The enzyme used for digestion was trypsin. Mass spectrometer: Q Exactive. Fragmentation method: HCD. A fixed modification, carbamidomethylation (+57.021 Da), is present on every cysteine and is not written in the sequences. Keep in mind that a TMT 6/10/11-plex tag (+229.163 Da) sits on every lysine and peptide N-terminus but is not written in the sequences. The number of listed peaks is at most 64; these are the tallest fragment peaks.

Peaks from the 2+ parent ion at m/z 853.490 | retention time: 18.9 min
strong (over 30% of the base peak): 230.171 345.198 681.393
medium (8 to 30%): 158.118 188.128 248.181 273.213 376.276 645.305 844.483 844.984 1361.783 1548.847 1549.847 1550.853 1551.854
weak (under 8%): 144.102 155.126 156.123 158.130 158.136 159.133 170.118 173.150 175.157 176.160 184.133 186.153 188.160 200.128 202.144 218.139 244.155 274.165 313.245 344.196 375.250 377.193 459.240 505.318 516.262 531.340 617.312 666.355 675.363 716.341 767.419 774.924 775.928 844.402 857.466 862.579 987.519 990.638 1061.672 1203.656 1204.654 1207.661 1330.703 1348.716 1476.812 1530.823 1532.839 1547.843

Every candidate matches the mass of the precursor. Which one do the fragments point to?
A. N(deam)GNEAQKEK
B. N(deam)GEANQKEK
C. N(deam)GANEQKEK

(A)
Match counts for b and y ions: 14 for A, 10 for B and 10 for C.

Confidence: 0.98
Fragment assignments: b1+ = 345.20; intact tag = 230.17; y8++ = 681.39; y8+ = 1361.78; y1+ = 376.28; precursor-H2O++ iso1 = 844.98; precursor-H2O++ = 844.48; b4+ = 645.31; y2+ = 505.32; y3+ = 862.58; y5+ = 1061.67; y5++ = 531.34; a4+ = 617.31; b3+ = 516.26; b8+ = 1330.70; b6+ = 844.40; y4+ = 990.64; b5+ = 716.34